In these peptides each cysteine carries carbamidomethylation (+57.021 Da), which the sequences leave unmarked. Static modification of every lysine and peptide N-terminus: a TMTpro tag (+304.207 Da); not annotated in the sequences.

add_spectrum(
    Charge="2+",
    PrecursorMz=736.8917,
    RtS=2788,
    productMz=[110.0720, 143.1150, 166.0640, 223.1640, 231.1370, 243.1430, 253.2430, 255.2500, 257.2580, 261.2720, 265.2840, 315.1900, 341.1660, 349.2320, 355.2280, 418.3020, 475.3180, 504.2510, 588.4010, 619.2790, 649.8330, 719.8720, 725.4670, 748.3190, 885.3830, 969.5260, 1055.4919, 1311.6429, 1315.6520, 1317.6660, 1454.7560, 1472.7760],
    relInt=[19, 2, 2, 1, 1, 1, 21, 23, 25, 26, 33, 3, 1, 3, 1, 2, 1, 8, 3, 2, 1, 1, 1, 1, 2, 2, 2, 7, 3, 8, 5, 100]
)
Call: LGIHEDSQNR (0.90)
Modifications: only the fixed ones; Backbone bonds with an ion: 7 of 9; Residues the ladder does not order: S7-N9
Ion assignments: 504.2510 is y4, 619.2790 is y5, 748.3190 is y6, 885.3830 is y7, 1055.4919 is y9, 418.3020 is b1, 475.3180 is b2, 588.4010 is b3, 725.4670 is b4, 969.5260 is b6, 649.8330 is b9²⁺, 1472.7760 is precursor, 110.0720 is imm H

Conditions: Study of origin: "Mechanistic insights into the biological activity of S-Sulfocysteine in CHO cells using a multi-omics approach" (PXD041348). The sample was prepared from Cricetulus griseus. Digestion of the proteins employed trypsin. Which instrument? timsTOF Pro.